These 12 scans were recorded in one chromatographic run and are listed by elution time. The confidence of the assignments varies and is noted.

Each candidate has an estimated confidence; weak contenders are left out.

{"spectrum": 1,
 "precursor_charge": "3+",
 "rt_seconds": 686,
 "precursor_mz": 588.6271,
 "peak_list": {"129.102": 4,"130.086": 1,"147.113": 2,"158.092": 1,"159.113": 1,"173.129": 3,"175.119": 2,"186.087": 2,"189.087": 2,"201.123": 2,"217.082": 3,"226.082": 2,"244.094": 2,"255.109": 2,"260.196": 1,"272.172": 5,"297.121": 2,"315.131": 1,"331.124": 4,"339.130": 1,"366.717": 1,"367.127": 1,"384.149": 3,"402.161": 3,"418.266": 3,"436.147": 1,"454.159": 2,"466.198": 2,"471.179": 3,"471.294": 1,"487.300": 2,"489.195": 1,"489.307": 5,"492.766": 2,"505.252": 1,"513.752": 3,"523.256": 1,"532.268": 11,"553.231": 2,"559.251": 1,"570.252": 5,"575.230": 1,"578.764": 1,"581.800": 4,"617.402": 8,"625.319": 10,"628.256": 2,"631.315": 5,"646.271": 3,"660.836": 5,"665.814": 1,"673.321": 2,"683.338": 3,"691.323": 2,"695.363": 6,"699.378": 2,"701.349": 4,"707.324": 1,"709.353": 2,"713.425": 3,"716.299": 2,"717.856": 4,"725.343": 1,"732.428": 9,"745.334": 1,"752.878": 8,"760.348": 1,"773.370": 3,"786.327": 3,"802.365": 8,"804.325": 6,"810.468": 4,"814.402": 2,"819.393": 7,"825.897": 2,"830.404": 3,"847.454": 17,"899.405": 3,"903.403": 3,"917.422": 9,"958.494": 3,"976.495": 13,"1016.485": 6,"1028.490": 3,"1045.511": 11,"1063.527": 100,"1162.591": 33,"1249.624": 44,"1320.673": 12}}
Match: ISENASVSEDDKASALK (confidence 0.99)
Annotated peaks: 129.102 = y1-H2O, 130.086 = y1-NH3, 147.113 = y1, 158.092 = int NA-CO, 173.129 = a2, 186.087 = int NA, 189.087 = int SE-CO, 201.123 = b2, 217.082 = int SE, 226.082 = int EN-H2O, 244.094 = int EN, 260.196 = y2, 297.121 = int ENA-H2O, 315.131 = int ENA, 331.124 = int SEN, 366.717 = y7(2+), 402.161 = int SENA, 418.266 = y4, 471.294 = y5-H2O, 489.307 = y5, 523.256 = y10-H2O(2+), 532.268 = y10(2+), 581.800 = y11(2+), 617.402 = y6, 625.319 = y12(2+), 660.836 = y13(2+), 683.338 = b7-H2O, 701.349 = b7, 709.353 = y14-NH3(2+), 717.856 = y14(2+), 732.428 = y7, 773.370 = y15-H2O(2+), 825.897 = y16(2+), 847.454 = y8, 899.405 = b9-H2O, 917.422 = b9, 958.494 = y9-H2O, 976.495 = y9, 1045.511 = y10-H2O, 1063.527 = y10, 1162.591 = y11, 1249.624 = y12, 1320.673 = y13

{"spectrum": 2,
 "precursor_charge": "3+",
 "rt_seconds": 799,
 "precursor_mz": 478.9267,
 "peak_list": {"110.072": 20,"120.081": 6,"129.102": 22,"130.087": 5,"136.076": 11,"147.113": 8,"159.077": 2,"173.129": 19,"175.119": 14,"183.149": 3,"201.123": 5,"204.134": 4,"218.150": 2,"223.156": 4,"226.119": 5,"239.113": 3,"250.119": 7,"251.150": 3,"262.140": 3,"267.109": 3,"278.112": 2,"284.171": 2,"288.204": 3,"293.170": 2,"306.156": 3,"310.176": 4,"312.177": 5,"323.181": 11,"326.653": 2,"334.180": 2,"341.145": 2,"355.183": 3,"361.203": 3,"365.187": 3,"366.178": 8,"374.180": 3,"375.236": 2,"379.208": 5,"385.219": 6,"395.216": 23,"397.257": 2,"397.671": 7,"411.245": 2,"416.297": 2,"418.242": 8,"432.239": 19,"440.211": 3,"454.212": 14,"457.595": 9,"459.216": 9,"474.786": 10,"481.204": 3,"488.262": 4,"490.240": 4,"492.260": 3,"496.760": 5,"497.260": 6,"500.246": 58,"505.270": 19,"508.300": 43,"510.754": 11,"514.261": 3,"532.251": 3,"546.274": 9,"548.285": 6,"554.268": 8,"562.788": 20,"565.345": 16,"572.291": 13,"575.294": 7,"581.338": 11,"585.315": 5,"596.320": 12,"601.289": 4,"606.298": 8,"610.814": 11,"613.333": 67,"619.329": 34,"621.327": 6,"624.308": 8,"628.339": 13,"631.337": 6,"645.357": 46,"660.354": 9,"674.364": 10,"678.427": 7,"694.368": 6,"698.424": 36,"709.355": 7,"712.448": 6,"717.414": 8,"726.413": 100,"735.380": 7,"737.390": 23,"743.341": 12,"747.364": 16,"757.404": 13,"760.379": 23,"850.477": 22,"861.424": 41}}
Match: SLISMIDTQALSR (confidence 0.45)
Annotated peaks: 173.129 = a2, 175.119 = y1, 201.123 = b2, 375.236 = y3, 514.261 = b5-H2O, 645.357 = b6, 674.364 = y12(2+), 760.379 = b7, 861.424 = b8

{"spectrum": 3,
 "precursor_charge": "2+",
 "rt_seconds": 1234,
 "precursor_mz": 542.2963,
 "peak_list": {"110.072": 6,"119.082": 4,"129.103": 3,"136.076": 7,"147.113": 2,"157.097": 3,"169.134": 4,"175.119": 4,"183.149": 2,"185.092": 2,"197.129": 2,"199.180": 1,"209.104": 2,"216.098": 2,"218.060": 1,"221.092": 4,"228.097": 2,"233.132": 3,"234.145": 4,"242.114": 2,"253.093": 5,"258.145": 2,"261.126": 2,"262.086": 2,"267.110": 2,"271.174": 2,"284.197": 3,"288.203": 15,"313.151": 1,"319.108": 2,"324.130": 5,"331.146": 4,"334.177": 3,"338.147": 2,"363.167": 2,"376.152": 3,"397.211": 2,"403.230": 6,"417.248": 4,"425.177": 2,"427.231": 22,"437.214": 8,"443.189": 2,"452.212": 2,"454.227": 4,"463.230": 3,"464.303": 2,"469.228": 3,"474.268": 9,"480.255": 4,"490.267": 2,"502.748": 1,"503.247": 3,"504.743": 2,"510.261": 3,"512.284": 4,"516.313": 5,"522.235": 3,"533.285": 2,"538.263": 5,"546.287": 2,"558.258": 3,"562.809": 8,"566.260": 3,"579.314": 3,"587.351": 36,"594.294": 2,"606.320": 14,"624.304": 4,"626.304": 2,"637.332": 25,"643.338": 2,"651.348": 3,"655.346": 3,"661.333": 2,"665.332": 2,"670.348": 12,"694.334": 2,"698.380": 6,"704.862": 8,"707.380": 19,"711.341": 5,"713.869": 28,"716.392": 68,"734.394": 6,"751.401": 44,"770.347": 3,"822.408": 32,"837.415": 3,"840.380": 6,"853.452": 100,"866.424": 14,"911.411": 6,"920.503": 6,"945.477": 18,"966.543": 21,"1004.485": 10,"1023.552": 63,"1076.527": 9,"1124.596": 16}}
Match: YGLIYAGAQK (confidence 0.90)
Annotated peaks: 129.103 = y1-H2O, 136.076 = Imm-Y, 147.113 = y1, 221.092 = b2, 258.145 = y2-NH3, 334.177 = b3, 403.230 = y4, 474.268 = y5, 533.285 = prec-H2O(2+), 637.332 = y6

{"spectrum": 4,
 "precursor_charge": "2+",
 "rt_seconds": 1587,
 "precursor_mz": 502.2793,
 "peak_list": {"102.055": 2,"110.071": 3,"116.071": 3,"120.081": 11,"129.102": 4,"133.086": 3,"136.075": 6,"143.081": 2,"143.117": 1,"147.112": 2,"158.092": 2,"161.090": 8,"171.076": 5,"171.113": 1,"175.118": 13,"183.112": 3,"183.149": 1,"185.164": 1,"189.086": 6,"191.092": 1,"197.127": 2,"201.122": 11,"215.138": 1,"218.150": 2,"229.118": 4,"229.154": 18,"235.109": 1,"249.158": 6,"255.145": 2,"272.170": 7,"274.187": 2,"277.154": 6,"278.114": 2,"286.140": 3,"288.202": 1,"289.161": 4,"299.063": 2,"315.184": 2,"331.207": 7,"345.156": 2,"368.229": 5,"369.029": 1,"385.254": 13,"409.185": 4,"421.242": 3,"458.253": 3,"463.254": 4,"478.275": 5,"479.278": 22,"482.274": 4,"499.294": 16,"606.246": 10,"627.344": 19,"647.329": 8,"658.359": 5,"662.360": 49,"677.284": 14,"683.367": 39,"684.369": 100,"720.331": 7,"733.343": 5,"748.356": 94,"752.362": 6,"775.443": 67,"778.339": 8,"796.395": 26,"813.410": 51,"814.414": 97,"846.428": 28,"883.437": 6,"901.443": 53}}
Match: EVLYNPLR (confidence 0.99)
Annotated peaks: 102.055 = a1, 136.075 = Imm-Y, 158.092 = y1-NH3, 175.118 = y1, 201.122 = a2, 229.118 = b2, 288.202 = y2, 368.229 = y3-NH3, 385.254 = y3, 482.274 = y4-NH3, 499.294 = y4, 662.360 = y5, 775.443 = y6

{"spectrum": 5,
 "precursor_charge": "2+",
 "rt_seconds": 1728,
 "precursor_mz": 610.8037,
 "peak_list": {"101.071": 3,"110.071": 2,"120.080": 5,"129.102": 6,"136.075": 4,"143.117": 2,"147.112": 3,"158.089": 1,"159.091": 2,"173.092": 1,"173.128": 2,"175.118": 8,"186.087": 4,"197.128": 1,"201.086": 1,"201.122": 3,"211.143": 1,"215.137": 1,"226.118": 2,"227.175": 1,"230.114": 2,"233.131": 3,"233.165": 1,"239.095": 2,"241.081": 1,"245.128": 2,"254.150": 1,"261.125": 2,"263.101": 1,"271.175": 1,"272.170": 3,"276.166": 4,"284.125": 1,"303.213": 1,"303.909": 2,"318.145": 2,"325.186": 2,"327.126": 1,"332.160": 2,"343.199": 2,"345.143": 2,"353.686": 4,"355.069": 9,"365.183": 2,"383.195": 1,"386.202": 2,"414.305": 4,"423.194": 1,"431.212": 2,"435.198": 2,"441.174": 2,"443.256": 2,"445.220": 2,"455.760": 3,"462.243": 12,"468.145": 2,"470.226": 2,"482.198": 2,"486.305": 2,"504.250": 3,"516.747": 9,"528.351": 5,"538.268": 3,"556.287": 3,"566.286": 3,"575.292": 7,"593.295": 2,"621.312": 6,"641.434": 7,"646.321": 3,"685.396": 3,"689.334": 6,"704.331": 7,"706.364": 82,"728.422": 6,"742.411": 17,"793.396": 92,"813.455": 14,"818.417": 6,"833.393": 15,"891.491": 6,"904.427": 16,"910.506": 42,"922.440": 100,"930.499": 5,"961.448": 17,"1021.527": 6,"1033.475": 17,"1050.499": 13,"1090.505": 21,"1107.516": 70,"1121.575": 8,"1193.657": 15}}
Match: LGQESPFWTR (confidence 0.99)
Annotated peaks: 101.071 = Imm-Q, 120.080 = Imm-F, 143.117 = a2, 159.091 = Imm-W, 175.118 = y1, 186.087 = int GQ, 245.128 = int PF, 271.175 = a3, 276.166 = y2, 332.160 = int SPF, 353.686 = y5(2+), 435.198 = int FWT, 445.220 = y3-NH3, 462.243 = y3, 516.747 = y8-H2O(2+), 689.334 = y5-NH3, 706.364 = y5, 793.396 = y6, 904.427 = y7-H2O, 922.440 = y7, 1033.475 = y8-NH3, 1050.499 = y8, 1107.516 = y9

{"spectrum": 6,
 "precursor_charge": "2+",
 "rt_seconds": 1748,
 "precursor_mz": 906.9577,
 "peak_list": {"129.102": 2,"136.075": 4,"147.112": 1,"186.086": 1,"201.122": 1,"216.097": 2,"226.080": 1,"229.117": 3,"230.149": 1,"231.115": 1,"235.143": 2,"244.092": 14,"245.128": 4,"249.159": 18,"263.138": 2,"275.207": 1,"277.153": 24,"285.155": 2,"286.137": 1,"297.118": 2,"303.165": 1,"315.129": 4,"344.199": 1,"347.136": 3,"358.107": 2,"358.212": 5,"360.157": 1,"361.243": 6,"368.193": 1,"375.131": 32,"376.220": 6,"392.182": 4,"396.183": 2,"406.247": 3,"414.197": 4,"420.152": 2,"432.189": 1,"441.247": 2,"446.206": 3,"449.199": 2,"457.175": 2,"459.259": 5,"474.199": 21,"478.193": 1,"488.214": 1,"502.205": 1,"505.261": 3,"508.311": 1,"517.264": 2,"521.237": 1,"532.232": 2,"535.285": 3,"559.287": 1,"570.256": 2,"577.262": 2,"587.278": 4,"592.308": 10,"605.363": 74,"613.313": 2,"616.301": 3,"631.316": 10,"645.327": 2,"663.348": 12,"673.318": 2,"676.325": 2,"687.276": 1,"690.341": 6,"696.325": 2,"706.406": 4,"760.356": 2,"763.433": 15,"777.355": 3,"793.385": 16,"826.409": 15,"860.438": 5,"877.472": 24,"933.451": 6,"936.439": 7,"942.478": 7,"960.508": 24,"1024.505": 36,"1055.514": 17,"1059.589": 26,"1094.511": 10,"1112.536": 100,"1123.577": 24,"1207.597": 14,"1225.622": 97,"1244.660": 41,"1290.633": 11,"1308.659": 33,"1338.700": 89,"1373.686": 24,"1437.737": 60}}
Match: IYVEGQVM(ox)NGTPFITK (confidence 0.90)
Annotated peaks: 129.102 = y1-H2O, 136.075 = Imm-Y, 147.112 = y1, 230.149 = y2-H2O, 249.159 = a2, 277.153 = b2, 285.155 = int GQV, 286.137 = int VEG, 297.118 = int EGQ-H2O, 315.129 = int EGQ, 358.212 = b3-H2O, 361.243 = y3, 376.220 = b3, 392.182 = int YVE, 414.197 = int VEGQ, 420.152 = int M(ox)NGT, 432.189 = int GQVM(ox), 449.199 = int YVEG, 459.259 = int TPFI, 505.261 = b4, 508.311 = y4, 605.363 = y5, 673.318 = b6-NH3, 690.341 = b6, 706.406 = y6, 763.433 = y7, 860.438 = y8-NH3, 877.472 = y8, 936.439 = b8, 960.508 = y9-CH4SO, 1024.505 = y9, 1123.577 = y10, 1244.660 = y12-CH4SO, 1290.633 = y12-H2O, 1308.659 = y12

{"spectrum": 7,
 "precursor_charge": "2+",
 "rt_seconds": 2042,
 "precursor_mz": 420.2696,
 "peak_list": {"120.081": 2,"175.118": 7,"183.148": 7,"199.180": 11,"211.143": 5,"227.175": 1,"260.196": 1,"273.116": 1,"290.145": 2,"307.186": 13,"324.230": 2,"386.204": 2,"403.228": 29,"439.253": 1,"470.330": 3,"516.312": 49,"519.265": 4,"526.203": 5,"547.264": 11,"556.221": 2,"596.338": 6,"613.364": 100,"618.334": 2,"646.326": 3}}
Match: LIPLLDR (confidence 0.99)
Annotated peaks: 175.118 = y1, 183.148 = int IP-CO, 199.180 = a2, 211.143 = int IP, 227.175 = b2, 273.116 = y2-NH3, 290.145 = y2, 307.186 = y5(2+), 324.230 = b3, 386.204 = y3-NH3, 403.228 = y3, 439.253 = int PLLD, 516.312 = y4, 596.338 = y5-NH3, 613.364 = y5

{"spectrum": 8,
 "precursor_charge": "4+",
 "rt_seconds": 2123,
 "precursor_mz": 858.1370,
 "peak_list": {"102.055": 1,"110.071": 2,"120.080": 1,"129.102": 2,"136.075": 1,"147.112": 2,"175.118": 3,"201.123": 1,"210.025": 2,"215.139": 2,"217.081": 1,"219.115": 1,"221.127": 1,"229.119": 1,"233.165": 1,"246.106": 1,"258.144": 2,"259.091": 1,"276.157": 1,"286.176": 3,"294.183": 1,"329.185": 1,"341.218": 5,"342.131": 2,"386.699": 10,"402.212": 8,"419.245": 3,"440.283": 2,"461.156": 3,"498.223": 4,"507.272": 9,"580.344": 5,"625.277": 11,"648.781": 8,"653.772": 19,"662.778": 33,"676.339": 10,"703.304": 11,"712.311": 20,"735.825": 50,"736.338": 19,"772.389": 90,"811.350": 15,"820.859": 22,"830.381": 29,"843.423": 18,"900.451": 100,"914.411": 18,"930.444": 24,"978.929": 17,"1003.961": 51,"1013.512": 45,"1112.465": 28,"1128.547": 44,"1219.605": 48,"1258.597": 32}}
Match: ETEEHEFLDHGVFSLGESEEDLGAPNREEK (confidence 0.90)
Annotated peaks: 102.055 = a1, 110.071 = Imm-H, 120.080 = Imm-F, 129.102 = y1-H2O, 147.112 = y1, 201.123 = int SL, 217.081 = int ES, 229.119 = int LD, 258.144 = y2-H2O, 259.091 = int EE, 276.157 = y2, 342.131 = b3-H2O, 386.699 = y6(2+), 507.272 = y9(2+), 653.772 = b11-H2O(2+), 662.778 = b11(2+), 703.304 = b12-H2O(2+), 712.311 = b12(2+), 772.389 = y6, 830.381 = y15(2+), 843.423 = y7, 900.451 = y8, 914.411 = b16(2+), 930.444 = y17(2+), 978.929 = b17(2+), 1003.961 = y18(2+), 1112.465 = b9-H2O, 1128.547 = y10

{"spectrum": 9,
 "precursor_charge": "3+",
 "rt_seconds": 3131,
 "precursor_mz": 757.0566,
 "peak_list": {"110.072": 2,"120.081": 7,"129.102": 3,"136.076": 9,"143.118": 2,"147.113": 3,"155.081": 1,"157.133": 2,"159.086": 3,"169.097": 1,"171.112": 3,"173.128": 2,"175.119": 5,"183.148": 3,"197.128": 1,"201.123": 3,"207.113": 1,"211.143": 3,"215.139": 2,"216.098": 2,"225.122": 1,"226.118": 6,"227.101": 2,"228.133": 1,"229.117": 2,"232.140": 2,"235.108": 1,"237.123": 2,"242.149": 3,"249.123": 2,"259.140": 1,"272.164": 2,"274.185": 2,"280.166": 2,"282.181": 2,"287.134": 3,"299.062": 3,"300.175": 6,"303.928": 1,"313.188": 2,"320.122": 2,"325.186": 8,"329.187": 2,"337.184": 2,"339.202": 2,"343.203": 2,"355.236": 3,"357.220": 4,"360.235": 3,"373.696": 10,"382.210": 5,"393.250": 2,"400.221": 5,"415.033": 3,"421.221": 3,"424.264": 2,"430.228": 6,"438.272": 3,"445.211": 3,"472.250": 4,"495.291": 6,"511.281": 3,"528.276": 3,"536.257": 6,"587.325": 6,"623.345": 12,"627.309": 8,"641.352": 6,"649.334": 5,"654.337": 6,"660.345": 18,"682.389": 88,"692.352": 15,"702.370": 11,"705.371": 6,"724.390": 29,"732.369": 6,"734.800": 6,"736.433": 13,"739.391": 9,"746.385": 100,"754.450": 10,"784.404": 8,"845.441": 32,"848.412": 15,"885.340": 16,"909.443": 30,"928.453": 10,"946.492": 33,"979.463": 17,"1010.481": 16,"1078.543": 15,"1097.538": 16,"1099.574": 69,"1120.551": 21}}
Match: LGTGAIAGIIAM(ox)SSTYPLDM(ox)VR (confidence 0.99)
Annotated peaks: 136.076 = Imm-Y, 143.118 = a2, 171.112 = b2, 175.119 = y1, 216.098 = int GTG, 242.149 = int GAI, 272.164 = b3, 274.185 = y2, 287.134 = int GTGA, 313.188 = int GAIA, 329.187 = b4, 355.236 = int IAGI, 373.696 = y6(2+), 382.210 = b5-H2O, 400.221 = b5, 421.221 = y3, 472.250 = y4-CH4SO, 495.291 = b6-H2O, 536.257 = y4, 623.345 = b8-H2O, 641.352 = b8, 649.334 = y5, 682.389 = y6-CH4SO, 736.433 = b9-H2O, 746.385 = y6, 754.450 = b9, 909.443 = y7, 1010.481 = y8, 1078.543 = y21(2+), 1097.538 = y9

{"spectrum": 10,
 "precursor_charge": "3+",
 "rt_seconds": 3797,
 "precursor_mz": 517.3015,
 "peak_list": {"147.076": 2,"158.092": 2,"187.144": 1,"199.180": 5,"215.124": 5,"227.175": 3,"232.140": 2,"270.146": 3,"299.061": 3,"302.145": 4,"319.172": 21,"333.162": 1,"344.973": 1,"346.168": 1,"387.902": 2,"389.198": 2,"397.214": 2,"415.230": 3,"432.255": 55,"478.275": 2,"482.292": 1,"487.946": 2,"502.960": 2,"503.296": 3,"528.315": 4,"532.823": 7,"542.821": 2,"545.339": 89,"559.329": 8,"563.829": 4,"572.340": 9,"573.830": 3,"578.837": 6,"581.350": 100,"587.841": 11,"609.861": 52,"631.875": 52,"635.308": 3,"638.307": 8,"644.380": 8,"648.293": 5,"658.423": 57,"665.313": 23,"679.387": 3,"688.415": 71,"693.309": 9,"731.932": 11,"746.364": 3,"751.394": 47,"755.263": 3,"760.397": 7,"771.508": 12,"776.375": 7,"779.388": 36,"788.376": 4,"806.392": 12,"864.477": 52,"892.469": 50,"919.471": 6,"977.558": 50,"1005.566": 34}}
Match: SRHLRNQILDLGK (confidence 0.80)
Annotated peaks: 432.255 = y4, 503.296 = b8(2+), 528.315 = y5-NH3, 545.339 = y5, 658.423 = y6, 731.932 = y12(2+), 892.469 = b7, 1005.566 = b8

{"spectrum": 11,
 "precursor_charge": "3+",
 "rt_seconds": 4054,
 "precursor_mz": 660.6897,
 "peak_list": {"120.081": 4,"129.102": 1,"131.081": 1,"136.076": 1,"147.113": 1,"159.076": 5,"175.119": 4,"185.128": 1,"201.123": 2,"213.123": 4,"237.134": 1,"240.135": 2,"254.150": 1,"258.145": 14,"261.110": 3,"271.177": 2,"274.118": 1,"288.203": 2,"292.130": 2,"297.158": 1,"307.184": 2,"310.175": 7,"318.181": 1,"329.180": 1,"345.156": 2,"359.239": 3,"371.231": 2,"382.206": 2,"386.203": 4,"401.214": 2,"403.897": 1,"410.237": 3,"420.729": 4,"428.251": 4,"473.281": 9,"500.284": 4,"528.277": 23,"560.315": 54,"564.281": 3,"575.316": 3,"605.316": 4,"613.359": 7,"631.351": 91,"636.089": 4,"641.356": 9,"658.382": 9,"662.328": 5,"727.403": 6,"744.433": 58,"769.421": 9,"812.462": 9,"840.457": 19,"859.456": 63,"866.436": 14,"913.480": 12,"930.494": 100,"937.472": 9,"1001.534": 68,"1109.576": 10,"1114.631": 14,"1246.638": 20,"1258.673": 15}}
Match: SAVLGFFGSLAADLASNALR (confidence 0.99)
Annotated peaks: 120.081 = Imm-F, 131.081 = a2, 159.076 = b2, 175.119 = y1, 185.128 = int LA, 201.123 = int SL, 240.135 = b3-H2O, 258.145 = b3, 271.177 = y2-NH3, 274.118 = int FGS-H2O, 288.203 = y2, 292.130 = int FGS, 318.181 = int LGF, 329.180 = int GSLA, 359.239 = y3, 371.231 = b4, 386.203 = int LASN, 410.237 = b5-H2O, 428.251 = b5, 473.281 = y4, 560.315 = y5, 575.316 = b6, 631.351 = y6, 727.403 = y7-NH3, 744.433 = y7, 859.456 = y8, 866.436 = b9, 913.480 = y9-NH3, 930.494 = y9, 1001.534 = y10, 1114.631 = y11, 1258.673 = y13

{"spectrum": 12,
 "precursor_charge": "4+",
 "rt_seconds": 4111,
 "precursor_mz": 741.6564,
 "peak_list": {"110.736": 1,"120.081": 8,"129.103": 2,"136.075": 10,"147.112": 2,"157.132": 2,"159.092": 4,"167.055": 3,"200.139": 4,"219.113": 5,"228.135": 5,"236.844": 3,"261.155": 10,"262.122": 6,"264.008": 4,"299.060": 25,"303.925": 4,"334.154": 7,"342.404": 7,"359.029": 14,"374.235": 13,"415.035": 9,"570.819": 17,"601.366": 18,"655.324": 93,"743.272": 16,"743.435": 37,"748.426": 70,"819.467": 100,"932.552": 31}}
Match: FASTAVTLGYILFWYALNIAFNLLNK (confidence 0.90)
Annotated peaks: 120.081 = Imm-F, 129.103 = y1-H2O, 136.075 = Imm-Y, 147.112 = y1, 159.092 = Imm-W, 200.139 = int LN-CO, 219.113 = b2, 228.135 = int LN, 261.155 = y2, 334.154 = int FW, 374.235 = y3, 601.366 = y5, 748.426 = y6, 819.467 = y7, 932.552 = y8

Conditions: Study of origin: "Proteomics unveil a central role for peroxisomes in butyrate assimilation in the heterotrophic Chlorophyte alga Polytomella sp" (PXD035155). Taxonomy: Polytomella sp. SAG 198.80. Experimental condition: strain: SAG 198.80; material: cells; medium: HBP medium with butyrate (1 gC/L); time: exponential growth phase. enzyme=trypsin. Acquisition instrument: Q Exactive HF.